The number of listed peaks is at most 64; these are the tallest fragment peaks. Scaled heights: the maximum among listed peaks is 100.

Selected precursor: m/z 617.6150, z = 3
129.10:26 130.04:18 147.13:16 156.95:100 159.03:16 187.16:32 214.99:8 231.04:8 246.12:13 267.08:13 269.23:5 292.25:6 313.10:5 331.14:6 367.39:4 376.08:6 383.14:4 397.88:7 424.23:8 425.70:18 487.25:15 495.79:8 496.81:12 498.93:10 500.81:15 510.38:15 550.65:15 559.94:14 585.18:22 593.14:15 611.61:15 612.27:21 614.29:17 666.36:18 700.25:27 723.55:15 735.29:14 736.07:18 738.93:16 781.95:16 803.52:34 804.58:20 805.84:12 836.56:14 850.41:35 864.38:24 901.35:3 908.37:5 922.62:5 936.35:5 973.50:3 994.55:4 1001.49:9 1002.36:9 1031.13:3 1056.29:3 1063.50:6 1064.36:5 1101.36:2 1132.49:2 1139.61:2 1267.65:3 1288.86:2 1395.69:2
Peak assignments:
  129.10 y1-H2O
  147.13 y1
  246.12 y2
  425.70 y7++
  593.14 b10++
  611.61 prec-H2O+++
  666.36 y5
  735.29 b6
  738.93 b12++
  803.52 b13++
  850.41 y7
  864.38 b7
  1001.49 b8
Suggested sequence: NGRYEDEHPSYQEVK
P(correct): 0.99
Other candidates: none found
Modifications: none | Elemental formula: C79H115N23O29 | Calculated mass: 1849.8231 Da | Error: +0.0 ppm | Bonds covered: 7 of 14 | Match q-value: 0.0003 | Organism: Mus musculus | Precursor neutral mass: 1849.823 Da | Residues the ladder does not order: N1-D6, P9-S10, Y11-Q12

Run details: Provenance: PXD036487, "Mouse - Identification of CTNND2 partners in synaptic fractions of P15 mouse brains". The sample comes from Mus musculus. Conditions of this sample: strain: Swiss; material: brain synaptic membrane fraction; time: postnatal day 15. Cleaved with trypsin. Tandem mass spectra were obtained on Orbitrap Fusion by means of HCD fragmentation. Expect fragment mass errors of up to 0.5 m/z.